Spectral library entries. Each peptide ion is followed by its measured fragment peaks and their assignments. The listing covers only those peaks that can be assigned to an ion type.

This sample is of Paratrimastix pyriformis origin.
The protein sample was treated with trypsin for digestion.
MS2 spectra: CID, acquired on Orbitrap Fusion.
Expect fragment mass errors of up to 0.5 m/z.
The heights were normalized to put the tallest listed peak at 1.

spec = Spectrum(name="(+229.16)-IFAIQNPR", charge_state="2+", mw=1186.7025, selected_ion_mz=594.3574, peak_mz=[255.18,272.20,315.28,343.26,369.22,386.11,462.28,490.28,497.17,514.30,561.24,585.48,627.27,674.37,698.28,699.40,784.48,802.49,845.42,899.43,916.53], rel_int=[0.179,0.142,0.204,0.395,0.119,0.034,0.025,0.214,0.022,0.097,0.216,0.191,0.130,0.264,0.209,0.031,0.023,0.261,1.000,0.027,0.452], ann=["y2-NH3","y2","a1","b1","y3-NH3","y3","a2","b2","y4-NH3","y4","b3","precursor-H2O++","y5","b4","y6","y6 isotope","b5-H2O","b5","y7","b6-NH3","b6"])
How sure: 0.99

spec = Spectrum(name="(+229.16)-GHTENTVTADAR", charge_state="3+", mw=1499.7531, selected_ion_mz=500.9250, peak_mz=[246.22,327.81,361.16,384.67,424.24,426.35,432.26,435.26,475.90,479.92,484.87,495.10,525.28,526.39,533.24,534.27,628.40,632.35,633.35,654.36,733.41,847.42,848.59], rel_int=[0.733,0.260,0.038,0.175,0.135,0.627,0.089,0.320,0.567,0.101,0.267,0.761,0.023,0.120,0.639,0.121,1.000,0.192,0.066,0.055,0.087,0.186,0.040], ann=["y2","b4++","y3","b5++","b2 or y8++","b6-H2O++","y4","b6++","b7-H2O++","y9-H2O++","b7++","precursor-H2O+++","b3","b8-H2O++","y5","y5 isotope","b10++","y6","y6 isotope","b4","y7","y8","y8 isotope"])
How sure: 0.99

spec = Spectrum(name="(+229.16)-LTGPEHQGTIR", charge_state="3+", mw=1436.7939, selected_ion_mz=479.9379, peak_mz=[175.15,356.32,416.13,432.69,446.24,447.17,474.20,496.76,501.31,574.26,575.34,598.26,727.34,728.36], rel_int=[0.147,0.348,0.074,0.416,0.448,0.099,1.000,0.276,0.161,0.492,0.096,0.190,0.463,0.076], ann=["y1","y6++","a2","b6++","y4","y4 isotope","precursor-H2O+++","b7++","b3","y5","y5 isotope","b4","b5","b5 isotope"])
How sure: 0.98